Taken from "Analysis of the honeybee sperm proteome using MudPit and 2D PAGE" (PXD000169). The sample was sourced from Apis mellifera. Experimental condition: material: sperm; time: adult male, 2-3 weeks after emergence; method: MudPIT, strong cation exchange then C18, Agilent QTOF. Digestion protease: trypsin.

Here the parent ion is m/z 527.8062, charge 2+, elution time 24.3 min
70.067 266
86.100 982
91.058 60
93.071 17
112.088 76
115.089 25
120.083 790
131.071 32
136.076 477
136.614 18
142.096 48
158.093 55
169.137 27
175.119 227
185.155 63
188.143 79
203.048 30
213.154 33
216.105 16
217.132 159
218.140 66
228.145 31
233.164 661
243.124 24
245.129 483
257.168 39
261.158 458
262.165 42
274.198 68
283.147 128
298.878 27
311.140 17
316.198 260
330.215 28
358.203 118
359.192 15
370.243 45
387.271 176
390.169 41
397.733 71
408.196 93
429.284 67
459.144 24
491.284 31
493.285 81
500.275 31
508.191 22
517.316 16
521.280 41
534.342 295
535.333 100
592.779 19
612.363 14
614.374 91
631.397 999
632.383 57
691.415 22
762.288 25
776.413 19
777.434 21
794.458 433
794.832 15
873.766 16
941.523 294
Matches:
- IFYPFIVR, 99%
Modifications: none | Calculated monoisotopic mass: 1053.6011 Da | Share of listed intensity explained: 75% | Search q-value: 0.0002 | Source protein: L-2-hydroxyglutarate dehydrogenase, mitochondrial (410999, A0A7M7GZX1) | Protein positions: 367-374 | Protein's organism: Apis mellifera | Neutral mass: 1053.598 Da | Termini: one end was not made by the enzyme
Identified fragments:
| m/z | ion |
|---|---|
| 70.067 | immonium P |
| 112.088 | immonium R-17 |
| 120.083 | immonium F |
| 136.076 | immonium Y |
| 158.093 | y1-17 |
| 175.119 | y1 |
| 217.132 | internal-PF-28 |
| 233.164 | a2 |
| 245.129 | internal-PF |
| 257.168 | y2-17 |
| 261.158 | b2 |
| 262.165 | b2 13C |
| 283.147 | internal-FY-28 |
| 311.140 | internal-FY |
| 316.198 | y5^2+ |
| 370.243 | y3-17 |
| 387.271 | y3 |
| 397.733 | y6^2+ |
| 408.196 | internal-FYP |
| 493.285 | a4 |
| 517.316 | y4-17 |
| 521.280 | b4 |
| 534.342 | y4 |
| 614.374 | y5-17 |
| 631.397 | y5 |
| 777.434 | y6-17 |
| 794.458 | y6 |
| 941.523 | y7 |